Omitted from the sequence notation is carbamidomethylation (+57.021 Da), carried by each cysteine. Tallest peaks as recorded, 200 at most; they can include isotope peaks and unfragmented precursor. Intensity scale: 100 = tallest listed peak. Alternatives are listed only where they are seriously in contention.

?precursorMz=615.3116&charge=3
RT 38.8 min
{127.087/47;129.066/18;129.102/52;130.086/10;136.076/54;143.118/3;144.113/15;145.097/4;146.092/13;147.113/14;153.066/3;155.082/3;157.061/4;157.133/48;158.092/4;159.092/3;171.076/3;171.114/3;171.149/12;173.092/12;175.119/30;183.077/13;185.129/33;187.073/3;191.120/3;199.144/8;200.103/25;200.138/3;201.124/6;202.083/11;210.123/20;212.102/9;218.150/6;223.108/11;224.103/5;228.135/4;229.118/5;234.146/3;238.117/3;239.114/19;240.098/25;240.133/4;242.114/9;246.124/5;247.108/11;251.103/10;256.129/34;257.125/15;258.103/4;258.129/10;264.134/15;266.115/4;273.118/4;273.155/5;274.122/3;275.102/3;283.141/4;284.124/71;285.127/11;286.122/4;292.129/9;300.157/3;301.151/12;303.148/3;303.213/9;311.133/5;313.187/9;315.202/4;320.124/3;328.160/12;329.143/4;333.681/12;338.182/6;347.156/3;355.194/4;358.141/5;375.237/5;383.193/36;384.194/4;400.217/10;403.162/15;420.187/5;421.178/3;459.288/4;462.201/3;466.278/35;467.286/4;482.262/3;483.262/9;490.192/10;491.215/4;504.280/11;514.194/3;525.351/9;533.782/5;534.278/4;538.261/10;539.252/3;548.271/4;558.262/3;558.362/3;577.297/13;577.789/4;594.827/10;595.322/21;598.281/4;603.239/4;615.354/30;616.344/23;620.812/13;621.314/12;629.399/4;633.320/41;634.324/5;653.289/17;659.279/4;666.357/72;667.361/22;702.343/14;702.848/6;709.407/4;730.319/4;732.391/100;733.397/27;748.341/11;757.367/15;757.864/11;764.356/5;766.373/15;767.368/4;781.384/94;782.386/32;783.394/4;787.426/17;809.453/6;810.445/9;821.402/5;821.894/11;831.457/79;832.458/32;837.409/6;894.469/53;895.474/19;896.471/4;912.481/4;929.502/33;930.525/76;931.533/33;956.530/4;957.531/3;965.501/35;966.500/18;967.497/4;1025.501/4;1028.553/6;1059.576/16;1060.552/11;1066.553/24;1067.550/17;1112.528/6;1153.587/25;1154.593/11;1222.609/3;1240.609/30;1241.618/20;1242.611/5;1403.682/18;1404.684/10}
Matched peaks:
147.113 y1 +K
303.213 y2 +R
466.278 y3 +Y
595.322 y4 +E
666.357 y5 +A
333.681 y5^2+
781.384 y6 +D
894.469 y7 +L
965.501 y8 +A
1066.553 y9 +T
533.782 y9^2+
1153.587 y10 +S
577.297 y10^2+
1240.609 y11 +S
620.812 y11^2+
1403.682 y12 +Y
702.343 y12^2+
766.373 y13^2+ +Q
185.129 b2 +LA
313.187 b3 +Q
129.102 y1-H2O
130.086 y1-NH3
764.356 y6-NH3
1222.609 y11-H2O
757.367 y13-H2O^2+
821.402 y14-H2O^2+
821.894 y14-NH3^2+
157.133 a2
300.157 int(ALD)
328.160 int(AQQ)
347.156 int(SSTA)
420.187 int(QQY)
136.076 imm. Y
621.314 y11^2+ iso1
667.361 y5 iso1
702.848 y12^2+ iso1
757.864 y13-H2O^2+ iso1
782.386 y6 iso1
783.394 y6 iso2
895.474 y7 iso1
896.471 y7 iso2
966.500 y8 iso1
967.497 y8 iso2
1067.550 y9 iso1
1154.593 y10 iso1
1241.618 y11 iso1
1242.611 y11 iso2
1404.684 y12 iso1
Candidates:
  LAQQYSSTALDAEYRK [0.99]
Precursor mass error: +1.0 ppm; Bonds covered: 14 of 15; Observed mass: 1842.913 Da; Order not fixed by the main ion series: L1-A2

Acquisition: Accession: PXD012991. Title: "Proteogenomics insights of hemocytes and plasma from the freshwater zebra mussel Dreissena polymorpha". Species: Dreissena polymorpha. Digestion enzyme: trypsin. Analysis was carried out on Q Exactive.